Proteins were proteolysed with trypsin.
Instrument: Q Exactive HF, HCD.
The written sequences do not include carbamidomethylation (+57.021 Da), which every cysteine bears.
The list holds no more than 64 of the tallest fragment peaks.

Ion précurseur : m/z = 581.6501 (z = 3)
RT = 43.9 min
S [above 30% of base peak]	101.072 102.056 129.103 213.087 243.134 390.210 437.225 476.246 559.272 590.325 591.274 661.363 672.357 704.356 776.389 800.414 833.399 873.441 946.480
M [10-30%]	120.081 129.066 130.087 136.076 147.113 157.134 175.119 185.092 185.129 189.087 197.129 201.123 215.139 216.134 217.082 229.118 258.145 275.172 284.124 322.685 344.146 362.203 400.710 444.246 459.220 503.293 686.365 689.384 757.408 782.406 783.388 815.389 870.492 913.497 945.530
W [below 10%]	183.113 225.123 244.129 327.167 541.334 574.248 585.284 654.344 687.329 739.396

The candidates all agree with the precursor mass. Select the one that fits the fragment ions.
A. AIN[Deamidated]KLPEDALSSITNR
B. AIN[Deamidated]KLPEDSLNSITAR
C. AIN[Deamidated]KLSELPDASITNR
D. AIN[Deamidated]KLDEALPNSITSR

C
Matched b and y ions by option: 6 for A, 4 for B, 12 for C and 4 for D.

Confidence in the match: probable, 95%
Peak labels: 102.056 = Imm-E, 157.134 = a2, 175.119 = y1, 185.129 = b2, 284.124 = PDA internal, 390.210 = y3, 437.225 = y8++, 444.246 = N[Deamidated]KLS internal, 503.293 = y4, 541.334 = b5, 585.284 = PDASIT internal, 590.325 = y5, 661.363 = y6, 739.396 = b7-H2O, 757.408 = b7, 776.389 = y7, 870.492 = b8, 873.441 = y8